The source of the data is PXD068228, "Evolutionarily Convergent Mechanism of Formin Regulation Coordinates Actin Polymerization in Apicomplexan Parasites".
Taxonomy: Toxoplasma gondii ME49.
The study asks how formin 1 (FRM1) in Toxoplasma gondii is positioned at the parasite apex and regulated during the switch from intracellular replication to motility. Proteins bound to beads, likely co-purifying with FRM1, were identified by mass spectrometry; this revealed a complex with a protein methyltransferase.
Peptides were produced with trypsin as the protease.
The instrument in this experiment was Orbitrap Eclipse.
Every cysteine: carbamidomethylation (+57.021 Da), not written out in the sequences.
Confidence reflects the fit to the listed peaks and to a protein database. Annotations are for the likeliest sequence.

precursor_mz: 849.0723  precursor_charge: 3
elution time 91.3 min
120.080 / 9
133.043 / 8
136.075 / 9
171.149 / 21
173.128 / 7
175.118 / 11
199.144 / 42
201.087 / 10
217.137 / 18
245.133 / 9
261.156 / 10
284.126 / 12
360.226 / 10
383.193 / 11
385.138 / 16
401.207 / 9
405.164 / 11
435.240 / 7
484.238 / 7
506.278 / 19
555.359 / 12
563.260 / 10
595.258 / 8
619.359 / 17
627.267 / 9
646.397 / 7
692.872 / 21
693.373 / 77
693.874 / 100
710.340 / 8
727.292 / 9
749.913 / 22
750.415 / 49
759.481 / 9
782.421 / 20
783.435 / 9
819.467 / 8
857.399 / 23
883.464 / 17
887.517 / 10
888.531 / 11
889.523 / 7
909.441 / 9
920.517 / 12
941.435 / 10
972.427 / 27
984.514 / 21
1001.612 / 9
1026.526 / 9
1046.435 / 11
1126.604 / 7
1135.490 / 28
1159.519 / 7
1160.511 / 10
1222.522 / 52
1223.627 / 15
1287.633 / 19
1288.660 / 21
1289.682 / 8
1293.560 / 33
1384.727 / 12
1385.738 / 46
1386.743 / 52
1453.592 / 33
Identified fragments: Imm-Y 136.075, y1 175.118, b2 201.087, y4-NH3++ 245.133, b3-H2O 284.126, b4-H2O 383.193, b4 401.207, y3 435.240, b5-H2O 484.238, y4 506.278, y5-CH4SO 555.359, y5 619.359, y6 782.421, y7 883.464, y8-CH4SO 920.517, y8 984.514, b10 1046.435, b11 1159.519, y11-CH4SO 1223.627, y11 1287.633
Best candidate: AETVTQGDEDLVSSETTYIAM[+15.9949]LR 99%
Modified residues: oxidation on M21; Theoretical neutral mass: 2544.1901 Da; Share of listed intensity explained: 22%; Bonds covered: 12 of 22; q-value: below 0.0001; From protein: Arginine decarboxylase (TGME49_280700, A0A125YK43); Precursor neutral mass: 2544.195 Da; Order not fixed by the main ion series: A1-E2, T3-V4, T5-D10, S13-E15, M21-L22
Probable co-eluting peptide: MLCASYDFFLCDR (2+, m/z 849.36): b3 405.164, y4 563.260, y6 857.399, y7 972.427, y8 1135.490, y9 1222.522, y10 1293.560, y11 1453.592